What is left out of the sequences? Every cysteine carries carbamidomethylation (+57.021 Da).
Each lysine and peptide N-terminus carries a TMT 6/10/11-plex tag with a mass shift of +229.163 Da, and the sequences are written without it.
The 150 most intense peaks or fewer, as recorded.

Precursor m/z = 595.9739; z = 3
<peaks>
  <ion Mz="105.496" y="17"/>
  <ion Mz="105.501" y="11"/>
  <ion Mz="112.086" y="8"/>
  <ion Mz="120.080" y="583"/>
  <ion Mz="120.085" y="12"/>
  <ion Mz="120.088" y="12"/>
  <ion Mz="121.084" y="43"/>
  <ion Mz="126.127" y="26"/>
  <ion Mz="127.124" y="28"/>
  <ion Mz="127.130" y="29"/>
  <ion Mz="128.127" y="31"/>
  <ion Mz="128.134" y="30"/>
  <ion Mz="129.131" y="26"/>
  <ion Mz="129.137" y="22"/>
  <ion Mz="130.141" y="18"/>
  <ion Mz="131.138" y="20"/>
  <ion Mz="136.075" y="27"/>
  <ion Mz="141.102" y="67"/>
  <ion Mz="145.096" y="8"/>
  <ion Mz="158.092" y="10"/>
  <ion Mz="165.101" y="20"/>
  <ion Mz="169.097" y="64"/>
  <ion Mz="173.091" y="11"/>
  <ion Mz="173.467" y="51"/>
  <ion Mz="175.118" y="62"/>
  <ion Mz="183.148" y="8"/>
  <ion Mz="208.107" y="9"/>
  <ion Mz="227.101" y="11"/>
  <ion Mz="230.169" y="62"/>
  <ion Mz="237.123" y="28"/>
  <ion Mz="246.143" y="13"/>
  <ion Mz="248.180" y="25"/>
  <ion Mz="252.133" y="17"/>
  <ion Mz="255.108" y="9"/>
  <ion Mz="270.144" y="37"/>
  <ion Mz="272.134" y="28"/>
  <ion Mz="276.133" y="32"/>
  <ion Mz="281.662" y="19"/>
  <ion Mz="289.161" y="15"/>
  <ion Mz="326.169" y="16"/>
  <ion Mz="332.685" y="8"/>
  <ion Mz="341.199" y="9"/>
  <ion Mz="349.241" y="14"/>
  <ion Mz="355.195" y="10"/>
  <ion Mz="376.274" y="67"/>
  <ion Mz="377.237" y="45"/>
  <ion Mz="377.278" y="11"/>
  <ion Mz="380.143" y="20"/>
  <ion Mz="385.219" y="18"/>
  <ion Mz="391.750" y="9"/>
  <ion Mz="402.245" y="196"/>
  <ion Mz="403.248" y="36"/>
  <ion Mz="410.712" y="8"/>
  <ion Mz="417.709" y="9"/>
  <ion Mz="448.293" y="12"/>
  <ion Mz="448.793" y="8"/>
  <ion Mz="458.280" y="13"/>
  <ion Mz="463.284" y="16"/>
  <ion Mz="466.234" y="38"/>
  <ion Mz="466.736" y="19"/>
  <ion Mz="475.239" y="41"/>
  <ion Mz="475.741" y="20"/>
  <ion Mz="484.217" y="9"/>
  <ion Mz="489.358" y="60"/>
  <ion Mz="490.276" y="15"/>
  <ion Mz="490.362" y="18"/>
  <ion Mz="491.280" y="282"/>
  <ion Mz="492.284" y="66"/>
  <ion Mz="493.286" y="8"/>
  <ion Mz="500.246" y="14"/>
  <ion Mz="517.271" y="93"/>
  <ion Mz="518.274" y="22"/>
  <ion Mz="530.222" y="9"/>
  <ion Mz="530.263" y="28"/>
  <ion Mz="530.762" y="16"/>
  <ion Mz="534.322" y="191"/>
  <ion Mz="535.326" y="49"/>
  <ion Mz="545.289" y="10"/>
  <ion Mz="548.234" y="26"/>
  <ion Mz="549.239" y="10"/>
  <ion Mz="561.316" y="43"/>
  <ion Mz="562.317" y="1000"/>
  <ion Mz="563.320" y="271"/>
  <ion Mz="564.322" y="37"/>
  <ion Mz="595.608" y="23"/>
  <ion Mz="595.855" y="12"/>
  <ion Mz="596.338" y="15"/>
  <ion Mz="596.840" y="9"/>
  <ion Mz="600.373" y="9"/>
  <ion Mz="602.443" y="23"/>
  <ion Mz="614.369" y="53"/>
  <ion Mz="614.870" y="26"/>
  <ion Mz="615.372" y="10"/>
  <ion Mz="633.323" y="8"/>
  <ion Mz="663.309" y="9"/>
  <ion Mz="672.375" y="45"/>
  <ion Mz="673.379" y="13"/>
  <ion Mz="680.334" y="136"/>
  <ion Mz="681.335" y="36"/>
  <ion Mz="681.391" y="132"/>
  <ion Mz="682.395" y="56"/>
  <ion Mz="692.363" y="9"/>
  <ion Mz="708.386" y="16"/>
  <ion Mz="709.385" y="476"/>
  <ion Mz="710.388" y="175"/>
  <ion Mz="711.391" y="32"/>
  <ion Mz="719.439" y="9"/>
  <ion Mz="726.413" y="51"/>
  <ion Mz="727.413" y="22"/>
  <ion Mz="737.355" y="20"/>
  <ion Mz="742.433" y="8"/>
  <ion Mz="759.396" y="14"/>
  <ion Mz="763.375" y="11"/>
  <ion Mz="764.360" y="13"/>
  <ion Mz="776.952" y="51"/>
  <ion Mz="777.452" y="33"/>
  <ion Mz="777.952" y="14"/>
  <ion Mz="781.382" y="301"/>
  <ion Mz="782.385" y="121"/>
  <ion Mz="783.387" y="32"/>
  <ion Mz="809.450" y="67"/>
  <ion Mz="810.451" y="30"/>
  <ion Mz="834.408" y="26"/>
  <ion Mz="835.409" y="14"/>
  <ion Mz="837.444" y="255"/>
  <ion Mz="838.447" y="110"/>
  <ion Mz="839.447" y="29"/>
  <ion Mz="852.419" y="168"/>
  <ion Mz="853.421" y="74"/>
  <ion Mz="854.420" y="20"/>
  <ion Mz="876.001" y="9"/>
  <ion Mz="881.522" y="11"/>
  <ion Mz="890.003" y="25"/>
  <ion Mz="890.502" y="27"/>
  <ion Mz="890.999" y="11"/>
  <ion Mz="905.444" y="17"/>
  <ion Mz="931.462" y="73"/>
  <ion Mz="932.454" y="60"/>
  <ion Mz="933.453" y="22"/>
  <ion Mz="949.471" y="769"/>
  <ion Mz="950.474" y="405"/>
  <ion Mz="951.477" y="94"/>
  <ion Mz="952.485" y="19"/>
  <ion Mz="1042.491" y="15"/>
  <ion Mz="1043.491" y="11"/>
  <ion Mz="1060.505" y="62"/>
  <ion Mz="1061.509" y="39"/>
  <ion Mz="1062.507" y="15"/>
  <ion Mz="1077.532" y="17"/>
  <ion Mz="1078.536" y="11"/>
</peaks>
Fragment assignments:
175.12	y1 +R
289.16	y2 +N
402.25	y3 +L
517.27	y4 +D
680.33	y5 +Y
781.38	y6 +T
852.42	y7 +A
949.47	y8 +P
475.24	y8^2+
1077.53	y9 +Q
377.24	b1 +F
491.28	b2 +N
562.32	b3 +A
709.39	b4 +F
837.44	b5 +Q
158.09	y1-NH3
272.13	y2-NH3
385.22	y3-NH3
500.25	y4-NH3
663.31	y5-NH3
763.38	y6-H2O
764.36	y6-NH3
834.41	y7-H2O
417.71	y7-H2O^2+
931.46	y8-H2O
466.23	y8-H2O^2+
1060.51	y9-NH3
530.26	y9-H2O^2+
545.29	b3-NH3
692.36	b4-NH3
349.24	a1
463.28	a2
534.32	a3
681.39	a4
809.45	a5
141.10	internal-PA-CO
145.10	internal-AT-CO
169.10	internal-PA
173.09	internal-AT
252.13	internal-PAT-H2O
270.14	internal-PAT
276.13	internal-FQ
380.14	internal-TYD
548.23	internal-PATYD
112.09	immonium R-NH3
120.08	immonium F
136.08	immonium Y
230.17	tag ion
126.13	reporter ion
127.12	reporter ion
127.13	reporter ion
128.13	reporter ion
128.13	reporter ion
129.13	reporter ion
129.14	reporter ion
130.14	reporter ion
131.14	reporter ion
121.08	immonium F isotope
403.25	y3 isotope
466.74	y8-H2O^2+ isotope
475.74	y8^2+ isotope
492.28	b2 isotope
493.29	b2 2nd isotope
518.27	y4 isotope
530.76	y9-H2O^2+ isotope
535.33	a3 isotope
549.24	internal-PATYD isotope
563.32	b3 isotope
564.32	b3 2nd isotope
681.34	y5 isotope
682.40	a4 isotope
710.39	b4 isotope
711.39	b4 2nd isotope
782.39	y6 isotope
783.39	y6 2nd isotope
810.45	a5 isotope
835.41	y7-H2O isotope
838.45	b5 isotope
839.45	b5 2nd isotope
853.42	y7 isotope
854.42	y7 2nd isotope
950.47	y8 isotope
951.48	y8 2nd isotope
952.49	y8 3rd isotope
1061.51	y9-NH3 isotope
1062.51	y9-NH3 2nd isotope
1078.54	y9 isotope
Peptide call: FNAFQPATYDLNR (almost certain, 99%)
Formula: C79[13C]4H121N20[15N]O23
Theoretical neutral mass: 1784.9049 Da
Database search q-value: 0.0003
Protein match: ATP synthase subunit d, mitochondrial (CTHT_0014470, G0S1Q8)
Protein positions: 75-87
Observed mass: 1784.900 Da
Stretches of unproven order: none

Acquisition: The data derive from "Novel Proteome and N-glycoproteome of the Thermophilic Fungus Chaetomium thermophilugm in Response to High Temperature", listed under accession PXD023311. The specimen is from Thermochaetoides thermophila. Recorded for this sample: strain: CGMCC 3.17990; material: mycelium; medium: CCM medium; time: 3 days growth; temperature: 30, 50 and 55 °C mixed in one TMT set; fraction: 18. Peptides were generated by digestion with trypsin. Instrument: Q Exactive Plus (fragmentation by HCD).